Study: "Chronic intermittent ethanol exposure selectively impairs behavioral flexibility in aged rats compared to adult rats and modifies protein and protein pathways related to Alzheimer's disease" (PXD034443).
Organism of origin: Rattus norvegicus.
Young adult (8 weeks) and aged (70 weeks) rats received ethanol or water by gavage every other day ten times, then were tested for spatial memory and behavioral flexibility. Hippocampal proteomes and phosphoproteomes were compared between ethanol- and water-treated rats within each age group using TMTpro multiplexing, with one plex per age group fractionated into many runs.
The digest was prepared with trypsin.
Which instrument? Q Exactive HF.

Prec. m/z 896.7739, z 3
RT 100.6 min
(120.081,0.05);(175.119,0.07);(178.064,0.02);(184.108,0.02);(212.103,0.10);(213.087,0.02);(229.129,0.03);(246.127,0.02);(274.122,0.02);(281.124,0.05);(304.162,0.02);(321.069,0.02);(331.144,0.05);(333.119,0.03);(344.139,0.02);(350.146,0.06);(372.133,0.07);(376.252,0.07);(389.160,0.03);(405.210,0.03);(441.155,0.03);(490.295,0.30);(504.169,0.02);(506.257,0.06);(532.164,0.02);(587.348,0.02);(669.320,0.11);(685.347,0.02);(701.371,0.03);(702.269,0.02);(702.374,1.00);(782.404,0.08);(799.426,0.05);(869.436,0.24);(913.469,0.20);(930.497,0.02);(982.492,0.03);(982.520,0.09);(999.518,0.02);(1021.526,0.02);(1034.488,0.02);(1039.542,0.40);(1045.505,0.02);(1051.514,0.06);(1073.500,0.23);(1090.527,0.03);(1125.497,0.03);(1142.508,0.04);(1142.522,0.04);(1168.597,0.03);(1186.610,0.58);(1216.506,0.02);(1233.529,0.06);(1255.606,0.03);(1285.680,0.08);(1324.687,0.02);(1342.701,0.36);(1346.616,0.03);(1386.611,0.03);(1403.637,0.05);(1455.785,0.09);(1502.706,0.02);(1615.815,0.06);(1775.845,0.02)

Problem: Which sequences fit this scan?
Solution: [+304.2071]-ANPDPNC[+57.0215]C[+57.0215]LGVFGLSLYTTER, confident, 99%

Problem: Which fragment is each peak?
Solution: 175.119 y1; 304.162 y2; 405.210 y3; 506.257 y4; 669.320 y5; 782.404 y6; 869.436 y7; 982.520 y8; 1039.542 y9; 1186.610 y10; 1285.680 y11; 1342.701 y12; 1455.785 y13; 1615.815 y14; 1775.845 y15; 376.252 b1; 490.295 b2; 587.348 b3; 702.374 b4; 799.426 b5; 913.469 b6; 1073.500 b7; 1233.529 b8; 1346.616 b9; 1403.637 b10; 1502.706 b11; 1021.526 y9-H2O; 1168.597 y10-H2O; 1324.687 y12-H2O; 685.347 b4-NH3; 1216.506 b8-NH3; 1386.611 b10-NH3; 1045.505 a7; 184.108 internal NP-CO; 212.103 internal NP; 213.087 internal PD; 246.127 internal C[+57.0215]L-CO; 274.122 internal C[+57.0215]L; 321.069 internal C[+57.0215]C[+57.0215]; 331.144 internal C[+57.0215]LG; 372.133 internal PNC[+57.0215]; 532.164 internal PNC[+57.0215]C[+57.0215]; 702.269 internal PNC[+57.0215]C[+57.0215]LG; 120.081 F immonium